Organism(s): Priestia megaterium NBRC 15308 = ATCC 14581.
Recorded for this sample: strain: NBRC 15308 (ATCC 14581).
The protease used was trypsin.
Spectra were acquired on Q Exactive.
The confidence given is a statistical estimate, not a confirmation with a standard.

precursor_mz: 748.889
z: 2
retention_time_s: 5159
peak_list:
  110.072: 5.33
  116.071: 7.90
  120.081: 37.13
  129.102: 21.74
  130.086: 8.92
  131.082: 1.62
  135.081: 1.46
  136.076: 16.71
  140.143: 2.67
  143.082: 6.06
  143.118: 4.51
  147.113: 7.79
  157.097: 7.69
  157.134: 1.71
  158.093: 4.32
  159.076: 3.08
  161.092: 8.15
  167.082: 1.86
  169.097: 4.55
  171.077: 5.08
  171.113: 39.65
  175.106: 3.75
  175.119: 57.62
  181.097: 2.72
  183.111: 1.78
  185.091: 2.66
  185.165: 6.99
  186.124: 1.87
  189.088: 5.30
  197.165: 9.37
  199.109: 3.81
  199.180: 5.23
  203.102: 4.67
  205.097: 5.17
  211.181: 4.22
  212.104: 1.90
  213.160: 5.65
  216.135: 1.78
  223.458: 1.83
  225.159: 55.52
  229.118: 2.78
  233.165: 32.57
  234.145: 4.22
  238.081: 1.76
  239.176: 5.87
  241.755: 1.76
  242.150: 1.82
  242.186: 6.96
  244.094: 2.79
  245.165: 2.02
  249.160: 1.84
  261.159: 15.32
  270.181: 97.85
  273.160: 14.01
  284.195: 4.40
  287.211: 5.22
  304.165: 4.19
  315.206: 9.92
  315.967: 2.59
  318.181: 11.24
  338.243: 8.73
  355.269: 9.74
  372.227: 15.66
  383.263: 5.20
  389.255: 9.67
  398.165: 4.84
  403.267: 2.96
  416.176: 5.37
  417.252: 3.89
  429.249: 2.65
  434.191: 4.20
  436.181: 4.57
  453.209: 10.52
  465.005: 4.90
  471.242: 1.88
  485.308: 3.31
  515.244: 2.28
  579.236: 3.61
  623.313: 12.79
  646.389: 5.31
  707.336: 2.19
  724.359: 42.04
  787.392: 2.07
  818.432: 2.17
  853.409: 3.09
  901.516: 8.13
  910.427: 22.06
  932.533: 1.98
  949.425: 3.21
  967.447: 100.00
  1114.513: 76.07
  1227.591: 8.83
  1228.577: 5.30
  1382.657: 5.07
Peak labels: 175.119 -> y1, 453.209 -> y3, 623.313 -> y5, 724.359 -> y6, 853.409 -> y7, 910.427 -> y8, 967.447 -> y9, 1114.513 -> y10, 1227.591 -> y11, 171.113 -> b2, 270.181 -> b3, 383.263 -> b4, 158.093 -> y1-NH3, 436.181 -> y3-NH3, 707.336 -> y6-NH3, 949.425 -> y9-H2O, 143.118 -> a2, 242.186 -> a3, 355.269 -> a4, 129.102 -> internal-GV-CO, 131.082 -> internal-TG-CO, 157.097 -> internal-GV, 159.076 -> internal-TG, 185.165 -> internal-VL-CO, 205.097 -> internal-FG, 213.160 -> internal-VL, 233.165 -> internal-LF-CO, 244.094 -> internal-GGE, 261.159 -> internal-LF, 318.181 -> internal-LFG, 417.252 -> internal-GVLF, 120.081 -> immonium F, 136.076 -> immonium Y
Match: IGVLFGGETGLYDR (prob. 99%)
Chemical formula: C68H105N17O21; Theoretical neutral mass: 1495.7671 Da; Matched intensity: 67%; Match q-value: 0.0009; Source protein: ABC transporter family protein (BG04_3512, A0A0B6AHV6); Residues: 80-93; Species: Priestia megaterium